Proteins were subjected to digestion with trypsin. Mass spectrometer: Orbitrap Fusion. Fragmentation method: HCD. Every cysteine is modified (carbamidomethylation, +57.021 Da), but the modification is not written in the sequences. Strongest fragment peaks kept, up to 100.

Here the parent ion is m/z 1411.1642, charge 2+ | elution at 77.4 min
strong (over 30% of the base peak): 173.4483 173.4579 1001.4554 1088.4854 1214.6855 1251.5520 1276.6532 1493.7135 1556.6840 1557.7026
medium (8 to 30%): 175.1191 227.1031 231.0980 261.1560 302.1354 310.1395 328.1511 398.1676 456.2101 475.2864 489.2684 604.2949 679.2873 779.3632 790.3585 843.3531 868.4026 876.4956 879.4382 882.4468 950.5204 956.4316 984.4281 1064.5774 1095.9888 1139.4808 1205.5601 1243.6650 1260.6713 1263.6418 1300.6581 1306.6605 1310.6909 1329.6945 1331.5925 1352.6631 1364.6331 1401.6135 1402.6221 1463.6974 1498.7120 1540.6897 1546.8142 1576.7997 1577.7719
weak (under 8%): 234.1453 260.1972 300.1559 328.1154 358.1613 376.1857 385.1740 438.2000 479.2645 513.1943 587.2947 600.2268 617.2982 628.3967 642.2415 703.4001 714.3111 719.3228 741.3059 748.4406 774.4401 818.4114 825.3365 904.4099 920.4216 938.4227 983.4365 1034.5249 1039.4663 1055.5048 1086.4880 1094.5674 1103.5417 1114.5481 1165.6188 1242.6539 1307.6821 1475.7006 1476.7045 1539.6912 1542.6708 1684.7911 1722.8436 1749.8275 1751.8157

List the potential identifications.
TEATPETQGSNELVIYSPNADDEVNK (strong)

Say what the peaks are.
[(1001.4554, "y9"), (1088.4854, "y10"), (1251.5520, "y11"), (1364.6331, "y12"), (261.1560, "y2"), (604.2949, "y5"), (456.2101, "int. PETQ"), (231.0980, "b2"), (328.1511, "int. TPE"), (302.1354, "b3"), (1576.7997, "y14"), (790.3585, "y7"), (310.1395, "int. TPE-18"), (398.1676, "int. PNAD"), (984.4281, "b10-18"), (489.2684, "y4"), (1463.6974, "y13"), (642.2415, "int. PNADDE"), (513.1943, "int. PNADD"), (385.1740, "b4-18"), (904.4099, "y8"), (719.3228, "y6"), (983.4365, "y9-18")]

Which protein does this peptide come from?
ABC transporter, solute-binding protein (HMPREF0397_0709, D5RBX4), residues 28 to 53.

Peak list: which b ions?
b2 and b3.